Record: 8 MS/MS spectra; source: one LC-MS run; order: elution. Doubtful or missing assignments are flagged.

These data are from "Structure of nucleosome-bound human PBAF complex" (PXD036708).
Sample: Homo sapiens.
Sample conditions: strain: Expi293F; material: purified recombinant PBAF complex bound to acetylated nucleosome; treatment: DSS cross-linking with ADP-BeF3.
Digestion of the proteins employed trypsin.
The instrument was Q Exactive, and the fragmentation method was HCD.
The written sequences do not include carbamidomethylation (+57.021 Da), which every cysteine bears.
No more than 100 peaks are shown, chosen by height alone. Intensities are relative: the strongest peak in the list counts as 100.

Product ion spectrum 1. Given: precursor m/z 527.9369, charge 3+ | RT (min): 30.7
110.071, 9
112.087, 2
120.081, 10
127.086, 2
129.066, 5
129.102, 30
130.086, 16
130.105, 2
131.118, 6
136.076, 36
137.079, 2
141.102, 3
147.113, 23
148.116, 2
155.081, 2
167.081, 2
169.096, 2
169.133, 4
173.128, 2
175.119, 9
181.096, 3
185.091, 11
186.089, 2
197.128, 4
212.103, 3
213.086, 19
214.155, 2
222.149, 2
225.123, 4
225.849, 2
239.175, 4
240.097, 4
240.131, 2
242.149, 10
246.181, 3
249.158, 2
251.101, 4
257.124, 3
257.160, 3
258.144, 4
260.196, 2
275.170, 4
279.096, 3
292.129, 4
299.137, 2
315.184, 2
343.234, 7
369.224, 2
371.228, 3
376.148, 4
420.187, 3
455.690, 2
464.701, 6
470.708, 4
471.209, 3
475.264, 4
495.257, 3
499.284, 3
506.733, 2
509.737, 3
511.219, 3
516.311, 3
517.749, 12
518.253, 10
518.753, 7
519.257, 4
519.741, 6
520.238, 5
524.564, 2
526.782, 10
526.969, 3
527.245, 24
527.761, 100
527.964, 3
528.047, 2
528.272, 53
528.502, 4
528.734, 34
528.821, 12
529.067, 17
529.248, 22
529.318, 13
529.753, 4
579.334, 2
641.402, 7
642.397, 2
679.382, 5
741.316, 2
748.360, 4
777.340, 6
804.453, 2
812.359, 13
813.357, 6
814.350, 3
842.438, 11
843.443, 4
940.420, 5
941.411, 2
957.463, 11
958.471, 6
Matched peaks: y1 +K 147.113, y2 +V 246.181, y3 +P 343.234, y6 +LGQ 641.402, y7 +Y 804.453, b7 777.340, b8 +Y 940.420, b8^2 470.708, y1-18 129.102, y1-17 130.086, imm. Y 136.076, y1-18 13C 130.105, imm. Y 13C 137.079, y1 13C 148.116, b8^2 13C 471.209
What it could be:
1. M[Oxidation]KETAEAYLGQPVK at M+1 (0.50)
2. other (0.50)

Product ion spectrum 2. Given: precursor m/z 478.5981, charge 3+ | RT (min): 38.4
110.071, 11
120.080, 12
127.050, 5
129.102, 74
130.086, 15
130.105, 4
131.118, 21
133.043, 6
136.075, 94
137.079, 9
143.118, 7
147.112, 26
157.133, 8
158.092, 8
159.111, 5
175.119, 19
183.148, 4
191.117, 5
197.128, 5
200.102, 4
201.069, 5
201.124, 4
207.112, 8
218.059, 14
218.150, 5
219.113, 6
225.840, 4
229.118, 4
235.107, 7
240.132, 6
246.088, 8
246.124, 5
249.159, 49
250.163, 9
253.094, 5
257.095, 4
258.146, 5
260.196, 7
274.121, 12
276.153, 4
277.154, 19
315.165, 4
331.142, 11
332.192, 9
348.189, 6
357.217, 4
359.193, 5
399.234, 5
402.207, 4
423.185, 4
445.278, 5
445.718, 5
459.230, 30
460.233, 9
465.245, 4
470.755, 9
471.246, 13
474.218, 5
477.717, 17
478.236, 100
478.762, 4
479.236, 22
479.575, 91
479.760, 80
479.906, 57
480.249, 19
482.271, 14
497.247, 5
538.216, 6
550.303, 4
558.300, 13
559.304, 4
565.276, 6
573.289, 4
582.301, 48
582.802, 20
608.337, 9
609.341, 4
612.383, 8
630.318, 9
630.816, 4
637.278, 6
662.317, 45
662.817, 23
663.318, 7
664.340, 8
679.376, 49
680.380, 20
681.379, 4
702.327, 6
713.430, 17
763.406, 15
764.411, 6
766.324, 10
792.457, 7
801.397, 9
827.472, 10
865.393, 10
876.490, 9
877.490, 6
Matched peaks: y1 +R 175.119, y4 +GST[Dehydrated] 402.207, y5 +G 459.230, y6 +V 558.300, b2 +AQ 200.102, b5 +IHD 565.276, b6 +V 664.340, b7 +V 763.406, b8 +L 876.490, y1-17 158.092, imm. H 110.071, y5 13C 460.233, y6 13C 559.304, b7 13C 764.411, b8 13C 877.490
What it could be:
1. AQIHDVVLVGGST[Dehydrated]R (0.20)
2. AQIHDVVLVGGS[Dehydrated]TR (0.20)
3. other (0.60)
The fragments leave the site open.

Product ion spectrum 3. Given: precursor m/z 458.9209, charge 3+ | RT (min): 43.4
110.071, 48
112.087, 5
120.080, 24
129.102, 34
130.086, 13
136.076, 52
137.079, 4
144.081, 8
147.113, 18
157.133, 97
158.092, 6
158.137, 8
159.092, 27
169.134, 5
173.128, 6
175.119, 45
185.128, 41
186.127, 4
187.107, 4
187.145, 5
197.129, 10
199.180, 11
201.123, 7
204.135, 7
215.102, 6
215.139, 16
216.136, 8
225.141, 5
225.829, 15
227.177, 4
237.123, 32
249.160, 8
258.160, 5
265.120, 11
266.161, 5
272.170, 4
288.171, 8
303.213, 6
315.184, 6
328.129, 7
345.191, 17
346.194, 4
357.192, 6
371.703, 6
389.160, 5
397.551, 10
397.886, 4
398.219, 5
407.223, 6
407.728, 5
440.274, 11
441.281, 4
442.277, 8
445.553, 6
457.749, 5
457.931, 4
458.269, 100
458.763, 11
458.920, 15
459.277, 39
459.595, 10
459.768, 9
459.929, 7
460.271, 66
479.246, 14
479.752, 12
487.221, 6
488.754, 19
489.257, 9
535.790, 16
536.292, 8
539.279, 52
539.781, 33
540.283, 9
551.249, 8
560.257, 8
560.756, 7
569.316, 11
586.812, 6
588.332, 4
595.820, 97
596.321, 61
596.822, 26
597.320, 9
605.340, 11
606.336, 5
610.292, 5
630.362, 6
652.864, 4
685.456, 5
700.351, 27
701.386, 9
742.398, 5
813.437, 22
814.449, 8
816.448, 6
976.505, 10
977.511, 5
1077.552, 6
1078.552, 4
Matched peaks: y1 +R 175.119, y2 +K 303.213, y3 +H 440.274, y4 +E 569.316, y5 +M 700.351, y6 +L 813.437, y6^2 407.223, y7 +Y 976.505, y7^2 488.754, y8 +T 1077.552, y8^2 539.279, y9^2 +I 595.820, y9^3 397.551, b2 +AL 185.128, y1-17 158.092, y6-18^2 398.219, y9-18^2 586.812, a2 157.133, precursor^3 458.920, int. IT-28 187.145, int. IT-18 197.129, int. LI-28 199.180, int. IT 215.139, int. LI 227.177, int. TY-28 237.123, int. TY 265.120, int. HK 266.161, imm. H 110.071, imm. R-17 112.087, imm. Y 136.076, imm. Y 13C 137.079, a2 13C 158.137, y9^3 13C 397.886, y6^2 13C 407.728, y3 13C 441.281, y7^2 13C 489.257, y8^2 13C 539.781, y8^2 13C2 540.283, y9^2 13C 596.321, y9^2 13C2 596.822, y9^2 13C3 597.320, y7 13C 977.511, y8 13C 1078.552
What it could be:
1. ALITYLMEHKR (0.99)
Chemical formula: C62H103N17O16S; Calculated monoisotopic mass: 1373.7489 Da; Backbone bonds with an ion: 9 of 10

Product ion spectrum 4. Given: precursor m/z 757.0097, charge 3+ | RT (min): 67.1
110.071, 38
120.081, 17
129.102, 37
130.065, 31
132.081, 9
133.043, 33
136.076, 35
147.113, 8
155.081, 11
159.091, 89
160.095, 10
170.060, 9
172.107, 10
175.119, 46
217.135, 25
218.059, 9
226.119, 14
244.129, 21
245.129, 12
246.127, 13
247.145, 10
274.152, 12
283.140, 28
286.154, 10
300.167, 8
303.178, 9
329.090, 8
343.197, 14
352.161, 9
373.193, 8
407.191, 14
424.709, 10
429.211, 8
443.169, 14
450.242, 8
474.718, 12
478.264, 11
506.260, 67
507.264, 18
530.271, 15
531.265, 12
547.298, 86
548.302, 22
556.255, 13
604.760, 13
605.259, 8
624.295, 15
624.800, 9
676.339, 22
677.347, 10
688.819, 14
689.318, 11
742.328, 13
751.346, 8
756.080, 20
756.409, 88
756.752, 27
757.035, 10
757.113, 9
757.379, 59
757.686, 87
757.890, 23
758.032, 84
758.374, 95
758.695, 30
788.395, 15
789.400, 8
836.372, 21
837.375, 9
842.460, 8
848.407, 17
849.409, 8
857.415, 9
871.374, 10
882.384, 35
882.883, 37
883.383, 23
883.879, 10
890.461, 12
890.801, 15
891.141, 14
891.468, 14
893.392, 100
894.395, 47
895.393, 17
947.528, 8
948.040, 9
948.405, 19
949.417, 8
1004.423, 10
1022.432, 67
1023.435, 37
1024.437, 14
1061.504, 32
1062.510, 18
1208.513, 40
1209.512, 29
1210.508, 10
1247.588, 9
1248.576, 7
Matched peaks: y1 +R 175.119, y2 +Q 303.178, y3 +F 450.242, y4 +P 547.298, y4^2 274.152, y5 +E 676.339, y6 +C 836.372, y7 +G 893.392, y8 +E 1022.432, y9 +W 1208.513, y9^2 604.760, y14^2 882.384, b2 +KD 244.129, b3 +V 343.197, b4 +Y 506.260, b7 +PGQ 788.395, b8^2 +C 474.718, b9 +L 1061.504, b10 +W 1247.588, b10^2 624.295, b11^2 +E 688.819, y2-17 286.154, y4-17 530.271, y8-18 1004.423, b2-18 226.119, a4 478.264, int. PG 155.081, int. PF-28 217.135, int. GC 218.059, int. PF 245.129, int. PGQ 283.140, int. LWE 429.211, int. PGQC 443.169, int. PGQCL 556.255, imm. F 120.081, imm. C(cam) 133.043, imm. Y 136.076, imm. W 159.091, imm. W 13C 160.095, b4 13C 507.264, y4 13C 548.302, y9^2 13C 605.259, b10^2 13C 624.800, y5 13C 677.347, b11^2 13C 689.318, b7 13C 789.400, y6 13C 837.375, y14^2 13C 882.883, y14^2 13C2 883.383, y14^2 13C3 883.879, y7 13C 894.395, y7 13C2 895.393, y8 13C 1023.435, y8 13C2 1024.437, b9 13C 1062.510, y9 13C 1209.512, y9 13C2 1210.508
What it could be:
1. KDVYPGQCLWEGCEPFQR (0.99)
Chemical formula: C100H145N27O30S2; Calculated monoisotopic mass: 2268.0092 Da; Backbone bonds with an ion: 14 of 17; Species: Homo sapiens

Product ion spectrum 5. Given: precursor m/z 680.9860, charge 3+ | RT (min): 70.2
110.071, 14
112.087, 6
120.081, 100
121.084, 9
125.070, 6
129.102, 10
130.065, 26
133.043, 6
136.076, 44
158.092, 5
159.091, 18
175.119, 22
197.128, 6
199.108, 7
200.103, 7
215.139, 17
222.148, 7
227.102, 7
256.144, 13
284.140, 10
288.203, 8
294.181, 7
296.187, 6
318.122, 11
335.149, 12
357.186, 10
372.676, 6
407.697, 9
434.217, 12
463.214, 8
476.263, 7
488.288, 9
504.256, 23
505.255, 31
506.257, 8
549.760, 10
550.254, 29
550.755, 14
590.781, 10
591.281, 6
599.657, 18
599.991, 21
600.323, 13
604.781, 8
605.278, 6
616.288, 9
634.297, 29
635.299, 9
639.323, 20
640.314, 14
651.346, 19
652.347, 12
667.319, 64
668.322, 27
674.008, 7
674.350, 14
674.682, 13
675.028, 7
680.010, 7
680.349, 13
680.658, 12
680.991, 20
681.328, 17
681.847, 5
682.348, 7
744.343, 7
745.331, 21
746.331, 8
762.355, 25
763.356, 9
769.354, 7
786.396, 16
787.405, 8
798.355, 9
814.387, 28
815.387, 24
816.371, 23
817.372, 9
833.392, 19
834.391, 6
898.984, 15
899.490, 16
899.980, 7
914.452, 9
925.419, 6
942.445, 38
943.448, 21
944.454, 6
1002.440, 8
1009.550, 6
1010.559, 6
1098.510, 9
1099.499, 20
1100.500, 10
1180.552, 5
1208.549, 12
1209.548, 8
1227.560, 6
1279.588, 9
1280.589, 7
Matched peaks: nothing assigned
What it could be: not identified

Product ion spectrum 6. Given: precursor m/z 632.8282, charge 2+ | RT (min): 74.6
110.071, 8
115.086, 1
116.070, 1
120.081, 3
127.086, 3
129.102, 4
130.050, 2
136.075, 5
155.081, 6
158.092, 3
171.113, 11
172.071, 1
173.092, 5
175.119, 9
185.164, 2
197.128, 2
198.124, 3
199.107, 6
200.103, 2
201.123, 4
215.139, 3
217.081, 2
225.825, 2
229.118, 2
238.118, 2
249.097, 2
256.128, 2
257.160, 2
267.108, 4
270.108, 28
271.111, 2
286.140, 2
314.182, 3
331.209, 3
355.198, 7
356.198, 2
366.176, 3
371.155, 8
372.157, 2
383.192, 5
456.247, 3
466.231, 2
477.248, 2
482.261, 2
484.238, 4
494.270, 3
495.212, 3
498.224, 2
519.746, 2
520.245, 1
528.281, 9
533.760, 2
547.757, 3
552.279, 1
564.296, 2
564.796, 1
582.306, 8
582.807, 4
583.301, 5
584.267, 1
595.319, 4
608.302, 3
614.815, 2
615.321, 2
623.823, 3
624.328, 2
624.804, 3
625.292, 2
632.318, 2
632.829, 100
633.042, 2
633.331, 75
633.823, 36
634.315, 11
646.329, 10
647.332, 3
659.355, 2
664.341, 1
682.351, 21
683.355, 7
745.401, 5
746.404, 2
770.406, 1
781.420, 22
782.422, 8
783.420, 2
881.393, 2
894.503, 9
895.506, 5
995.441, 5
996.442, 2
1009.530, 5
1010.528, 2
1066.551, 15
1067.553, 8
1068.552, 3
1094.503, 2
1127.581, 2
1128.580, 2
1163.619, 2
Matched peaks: y1 +R 175.119, y3 +GV 331.209, y4 +Y 494.270, y5 +T 595.319, y6 +S 682.351, y7 +V 781.420, y8 +I 894.503, y9 +D 1009.530, y10 +G 1066.551, y11^2 +P 582.306, b2 +TP 199.107, b3 +G 256.128, b4 +D 371.155, b5 +I 484.238, y1-17 158.092, y2-17 257.160, y3-17 314.182, y4-17 477.248, y6-18 664.341, b3-18 238.118, b5-18 466.231, a2 171.113, a5 456.247, precursor-18^2 623.823, precursor^2 632.829, int. PG-28 127.086, int. PG 155.081, int. DI-28 201.123, int. DI 229.118, int. PGD 270.108, int. GDI 286.140, int. PGDI 383.192, int. PGDIV 482.261, imm. Y 136.075, int. PGD 13C 271.111, b4 13C 372.157, y11^2 13C 582.807, precursor-18^2 13C 624.328, precursor^2 13C 633.331, y6 13C 683.355, y7 13C 782.422, y7 13C2 783.420, y8 13C 895.506, y9 13C 1010.528, y10 13C 1067.553, y10 13C2 1068.552
What it could be:
1. TPGDIVSTYGVR (0.99)
Chemical formula: C55H89N15O19; Calculated monoisotopic mass: 1263.6459 Da; Backbone bonds with an ion: 10 of 11; Species: Homo sapiens

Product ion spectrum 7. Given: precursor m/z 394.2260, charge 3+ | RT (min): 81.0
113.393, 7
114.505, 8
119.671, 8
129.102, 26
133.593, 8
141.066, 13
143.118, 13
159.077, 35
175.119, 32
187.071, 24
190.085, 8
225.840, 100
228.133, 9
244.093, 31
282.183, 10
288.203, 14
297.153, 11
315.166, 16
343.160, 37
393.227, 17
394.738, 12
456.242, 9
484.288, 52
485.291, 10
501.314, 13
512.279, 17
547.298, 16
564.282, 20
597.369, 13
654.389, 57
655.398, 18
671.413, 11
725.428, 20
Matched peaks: nothing assigned
What it could be: not identified

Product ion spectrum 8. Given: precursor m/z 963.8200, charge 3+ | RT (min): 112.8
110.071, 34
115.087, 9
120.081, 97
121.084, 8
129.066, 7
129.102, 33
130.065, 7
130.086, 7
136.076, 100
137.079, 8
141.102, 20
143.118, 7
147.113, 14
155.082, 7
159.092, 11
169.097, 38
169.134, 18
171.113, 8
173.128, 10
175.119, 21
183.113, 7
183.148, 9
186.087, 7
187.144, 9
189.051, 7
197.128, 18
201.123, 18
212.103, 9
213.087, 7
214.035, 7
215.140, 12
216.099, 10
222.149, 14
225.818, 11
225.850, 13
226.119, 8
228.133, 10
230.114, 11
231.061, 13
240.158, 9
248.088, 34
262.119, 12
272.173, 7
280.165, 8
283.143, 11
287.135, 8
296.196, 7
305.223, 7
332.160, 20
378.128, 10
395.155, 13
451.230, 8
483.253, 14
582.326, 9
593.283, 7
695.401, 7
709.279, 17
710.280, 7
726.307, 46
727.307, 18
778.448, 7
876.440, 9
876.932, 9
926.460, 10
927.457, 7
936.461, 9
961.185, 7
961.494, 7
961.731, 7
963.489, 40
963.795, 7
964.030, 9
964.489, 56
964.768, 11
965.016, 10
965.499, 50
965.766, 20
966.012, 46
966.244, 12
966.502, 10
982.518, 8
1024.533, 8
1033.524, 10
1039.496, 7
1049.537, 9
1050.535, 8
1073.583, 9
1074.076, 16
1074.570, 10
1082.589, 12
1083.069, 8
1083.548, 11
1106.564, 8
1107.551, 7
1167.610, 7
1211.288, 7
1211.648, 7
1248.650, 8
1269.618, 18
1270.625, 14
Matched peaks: y2 +ND 248.088, y3 +F 395.155, y6 +PAY 726.307, y9 +ITV 1039.496, b8 936.461, b9 +L 1049.537, b10 +G 1106.564, b11 +Y 1269.618, b16^2 876.440, b18^2 +VI 982.518, b20^2 +TV 1082.589, y2-17 231.061, y3-17 378.128, y6-17 709.279, b19-17^2 1024.533, b20-18^2 1073.583, b20-17^2 1074.076, int. TNA 287.135, int. PAY 332.160, int. PVTNAV 582.326, imm. F 120.081, imm. Y 136.076, imm. F 13C 121.084, imm. Y 13C 137.079, y6-17 13C 710.280, y6 13C 727.307, b9 13C 1050.535, b20-17^2 13C 1074.570, b11 13C 1270.625
What it could be:
1. MKEIAEAYLGYPVTNAVITVPAYFND (0.90)
Chemical formula: C134H201N29O40S; Calculated monoisotopic mass: 2888.4306 Da; Backbone bonds with an ion: 10 of 25; Species: Homo sapiens